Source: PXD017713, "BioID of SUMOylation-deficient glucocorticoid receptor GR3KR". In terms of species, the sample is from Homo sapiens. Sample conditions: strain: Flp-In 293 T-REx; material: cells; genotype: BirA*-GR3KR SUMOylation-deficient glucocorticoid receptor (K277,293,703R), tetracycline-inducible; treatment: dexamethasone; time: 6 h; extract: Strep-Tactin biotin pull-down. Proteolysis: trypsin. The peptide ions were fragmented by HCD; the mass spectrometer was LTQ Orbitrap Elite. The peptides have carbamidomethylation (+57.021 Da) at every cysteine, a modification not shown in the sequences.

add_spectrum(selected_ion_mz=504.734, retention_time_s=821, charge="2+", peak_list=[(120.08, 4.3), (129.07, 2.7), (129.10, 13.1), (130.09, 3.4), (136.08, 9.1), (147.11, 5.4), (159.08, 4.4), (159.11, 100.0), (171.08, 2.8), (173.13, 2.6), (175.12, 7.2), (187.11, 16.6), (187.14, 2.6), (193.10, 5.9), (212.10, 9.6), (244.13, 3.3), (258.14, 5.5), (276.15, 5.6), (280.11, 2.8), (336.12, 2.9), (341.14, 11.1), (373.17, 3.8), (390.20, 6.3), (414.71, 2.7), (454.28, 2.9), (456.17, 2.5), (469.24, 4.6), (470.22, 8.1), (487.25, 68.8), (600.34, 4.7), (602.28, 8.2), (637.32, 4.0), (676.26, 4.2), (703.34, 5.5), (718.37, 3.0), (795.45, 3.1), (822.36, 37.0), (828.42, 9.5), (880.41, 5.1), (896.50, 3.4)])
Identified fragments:
- y1-H2O, 129.10
- y1-NH3, 130.09
- Imm-Y, 136.08
- y1, 147.11
- a2, 159.11
- b2, 187.11
- PN internal, 212.10
- b3, 244.13
- y2-H2O, 258.14
- y2, 276.15
- GYD internal, 336.12
- PNE internal, 341.14
- y3-NH3, 373.17
- y3, 390.20
- DPNE internal, 456.17
- y4-H2O, 469.24
- y4-NH3, 470.22
- y4, 487.25
- y5, 602.28
- y7, 822.36
Rank 1: SVGYDPNEK
ID confidence: near certain
Modified residues: none
Calculated monoisotopic mass: 1007.4560 Da
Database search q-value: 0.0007
Protein: Propionyl-CoA carboxylase alpha chain, mitochondrial (PCCA, P05165)
Protein's organism: Homo sapiens
Order not shown by the fragments: S1-V2